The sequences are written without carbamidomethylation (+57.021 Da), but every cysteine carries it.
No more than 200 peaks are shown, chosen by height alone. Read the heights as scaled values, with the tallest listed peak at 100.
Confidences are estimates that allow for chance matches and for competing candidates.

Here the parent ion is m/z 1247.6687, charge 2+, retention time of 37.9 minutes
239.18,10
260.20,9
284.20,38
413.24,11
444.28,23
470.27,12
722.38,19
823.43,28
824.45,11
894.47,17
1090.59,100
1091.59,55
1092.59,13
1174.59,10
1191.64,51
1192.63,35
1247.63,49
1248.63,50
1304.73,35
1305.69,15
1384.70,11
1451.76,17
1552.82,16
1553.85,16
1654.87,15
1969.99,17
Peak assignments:
- 260.20: y2
- 722.38: y6
- 823.43: y7
- 894.47: y8
- 1090.59: y10
- 1191.64: y11
- 1304.73: y12
- 284.20: b3
- 1654.87: b16-NH3
- 1091.59: y10+i
- 1092.59: y10+2i
Proposed peptide: GIIIENSNTTFLTPVATGNQYLK
How sure: strong, 90%
Also possible: nothing close
Calculated mass: 2493.3115 Da | Bond coverage: 8 of 22 | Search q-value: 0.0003 | Order not shown by the fragments: G1-I3, I4-F11, P14-V15, G18-Y21, L22-K23

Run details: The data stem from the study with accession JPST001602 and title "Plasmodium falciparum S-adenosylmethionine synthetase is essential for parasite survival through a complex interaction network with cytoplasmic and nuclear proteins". Experimental condition: organism: Plasmodium falciparum; strain: NF54; extract: streptavidin pull-down of biotinylated proteins; method: nanoLC-MS/MS Orbitrap Exploris 480 DDA positive mode. Enzyme: trypsin. Fragmented by HCD.